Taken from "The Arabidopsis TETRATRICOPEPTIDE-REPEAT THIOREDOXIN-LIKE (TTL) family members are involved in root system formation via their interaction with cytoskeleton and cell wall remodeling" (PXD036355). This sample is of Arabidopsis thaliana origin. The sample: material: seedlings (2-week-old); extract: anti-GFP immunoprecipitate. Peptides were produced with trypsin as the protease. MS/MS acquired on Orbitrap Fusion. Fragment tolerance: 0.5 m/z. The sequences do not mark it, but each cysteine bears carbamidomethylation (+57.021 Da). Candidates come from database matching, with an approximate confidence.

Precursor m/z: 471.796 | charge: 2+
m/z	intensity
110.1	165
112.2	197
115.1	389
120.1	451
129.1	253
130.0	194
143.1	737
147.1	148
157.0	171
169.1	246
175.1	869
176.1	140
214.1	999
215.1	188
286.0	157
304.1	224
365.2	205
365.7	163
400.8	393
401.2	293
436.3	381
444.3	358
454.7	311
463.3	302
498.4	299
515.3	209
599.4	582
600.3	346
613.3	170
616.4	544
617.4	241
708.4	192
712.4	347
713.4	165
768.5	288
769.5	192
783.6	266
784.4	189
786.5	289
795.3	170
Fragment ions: y1+ +R 175.1, y3+ +LR 444.3, y4+ +A 515.3, y5+ +T 616.4, y6++ +L 365.2, y7++ +A 400.8, y8++ +A 436.3, b2+ +AA 143.1, b3+ +A 214.1, b8+ 768.5, y1-H2O+ 157.0, a2+ 115.1, y5+ iso1 617.4
Likeliest peptide: AAALTALRR - 99%
Mods: none
Theoretical neutral mass: 941.5770 Da
Matched intensity: 47%
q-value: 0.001